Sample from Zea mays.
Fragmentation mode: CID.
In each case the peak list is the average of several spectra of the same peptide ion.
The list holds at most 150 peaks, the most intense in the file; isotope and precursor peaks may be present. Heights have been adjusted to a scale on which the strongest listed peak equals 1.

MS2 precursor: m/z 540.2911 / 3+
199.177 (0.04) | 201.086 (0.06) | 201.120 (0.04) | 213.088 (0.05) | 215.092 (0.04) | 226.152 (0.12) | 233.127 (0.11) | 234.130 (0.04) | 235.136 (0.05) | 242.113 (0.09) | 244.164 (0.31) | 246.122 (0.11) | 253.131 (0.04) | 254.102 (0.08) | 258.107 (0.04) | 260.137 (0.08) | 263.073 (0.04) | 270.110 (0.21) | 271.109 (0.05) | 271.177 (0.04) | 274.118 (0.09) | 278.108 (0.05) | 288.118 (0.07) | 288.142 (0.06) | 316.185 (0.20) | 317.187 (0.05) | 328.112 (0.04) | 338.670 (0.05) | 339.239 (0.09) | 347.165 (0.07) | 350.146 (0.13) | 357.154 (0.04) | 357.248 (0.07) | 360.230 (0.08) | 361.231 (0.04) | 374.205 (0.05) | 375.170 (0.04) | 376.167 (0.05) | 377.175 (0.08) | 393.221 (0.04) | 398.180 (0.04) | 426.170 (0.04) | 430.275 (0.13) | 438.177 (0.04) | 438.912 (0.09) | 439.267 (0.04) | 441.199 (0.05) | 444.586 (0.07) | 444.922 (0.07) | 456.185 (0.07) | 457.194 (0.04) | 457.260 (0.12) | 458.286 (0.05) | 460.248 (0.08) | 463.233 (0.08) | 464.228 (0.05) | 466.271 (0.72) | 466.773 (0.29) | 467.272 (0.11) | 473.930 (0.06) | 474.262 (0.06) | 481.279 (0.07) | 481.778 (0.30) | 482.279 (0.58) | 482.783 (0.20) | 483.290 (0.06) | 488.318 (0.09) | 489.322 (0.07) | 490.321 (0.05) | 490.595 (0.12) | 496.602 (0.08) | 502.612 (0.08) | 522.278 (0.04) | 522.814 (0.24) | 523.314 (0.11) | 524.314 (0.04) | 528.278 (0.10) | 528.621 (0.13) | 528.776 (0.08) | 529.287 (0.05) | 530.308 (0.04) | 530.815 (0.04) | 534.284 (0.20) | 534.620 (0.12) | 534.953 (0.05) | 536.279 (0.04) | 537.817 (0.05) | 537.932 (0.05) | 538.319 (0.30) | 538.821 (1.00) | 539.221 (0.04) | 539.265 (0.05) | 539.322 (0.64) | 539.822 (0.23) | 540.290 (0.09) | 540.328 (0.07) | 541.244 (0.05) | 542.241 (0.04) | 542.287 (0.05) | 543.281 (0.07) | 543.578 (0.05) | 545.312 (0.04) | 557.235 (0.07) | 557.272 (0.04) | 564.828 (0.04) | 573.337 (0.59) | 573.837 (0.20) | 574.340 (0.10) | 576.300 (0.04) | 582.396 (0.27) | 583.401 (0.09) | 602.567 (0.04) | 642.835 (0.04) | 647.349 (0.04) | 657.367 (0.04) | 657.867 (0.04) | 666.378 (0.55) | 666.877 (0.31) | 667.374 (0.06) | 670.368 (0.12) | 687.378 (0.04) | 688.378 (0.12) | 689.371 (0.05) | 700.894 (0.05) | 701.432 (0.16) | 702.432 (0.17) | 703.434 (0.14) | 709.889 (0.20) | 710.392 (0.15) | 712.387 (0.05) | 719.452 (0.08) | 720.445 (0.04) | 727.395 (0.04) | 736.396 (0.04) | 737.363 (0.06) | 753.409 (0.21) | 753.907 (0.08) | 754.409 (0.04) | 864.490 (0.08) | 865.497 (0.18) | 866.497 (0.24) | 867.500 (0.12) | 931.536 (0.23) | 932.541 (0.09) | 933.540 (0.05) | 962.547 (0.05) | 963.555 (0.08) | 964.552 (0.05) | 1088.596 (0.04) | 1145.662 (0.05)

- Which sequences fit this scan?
  (+42.01)-ASSWTLPDHPKLPK 99%

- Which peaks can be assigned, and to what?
  * 466.271 = y8++
* 573.337 = y10++
* 666.378 = y11++
* 666.877 = y11++ isotope
* 244.164 = y2
* 466.773 = y8++ isotope
* 582.396 = y5
* 522.814 = y9++
* 931.536 = y8
* 753.409 = y13++
* 270.110 = b3-H2O
* 573.837 = y10++ isotope
* 709.889 = y12++
* 534.284 = precursor-H2O+++
* 702.432 = y6-NH3
* 710.392 = y12++ isotope
* 703.434 = y6-NH3 isotope
* 350.146 = internal PDH
* 534.620 = precursor-H2O+++ isotope
* 457.260 = y8-H2O++
* 226.152 = y2-H2O
* 688.378 = internal PDHPKL
* 523.314 = y9++ isotope
* 246.122 = internal SW-CO
* 467.272 = y8++ 2nd isotope
* 574.340 = y10++ 2nd isotope
* 274.118 = internal SW
* 339.239 = y3-H2O
* 932.541 = y8 isotope
* 540.290 = precursor+++
* 583.401 = y5 isotope
* 463.233 = internal LPDH
* 719.452 = y6
* 360.230 = y6++
* 753.907 = y13++ isotope
* 502.612 = y13+++
* 456.185 = b4-H2O
* 357.248 = y3
* 288.118 = b3
* 444.922 = y11+++ isotope
* 444.586 = y11+++
* 557.235 = b5-H2O
* 667.374 = y11++ 2nd isotope
* 201.086 = b2
* 689.371 = internal PDHPKL isotope
* 1145.662 = y10
* 271.109 = b3-H2O isotope
* 933.540 = y8 2nd isotope
* 700.894 = y12-H2O++
* 464.228 = internal LPDH isotope
* 534.953 = precursor-H2O+++ 2nd isotope
* 213.088 = internal PD
* 754.409 = y13++ 2nd isotope
* 375.170 = internal SWT
* 657.367 = y11-H2O++
* 657.867 = y11-H2O++ isotope
* 564.828 = y10-NH3++
* 720.445 = y6 isotope
* 357.154 = internal SWT-H2O
* 457.194 = b4-H2O isotope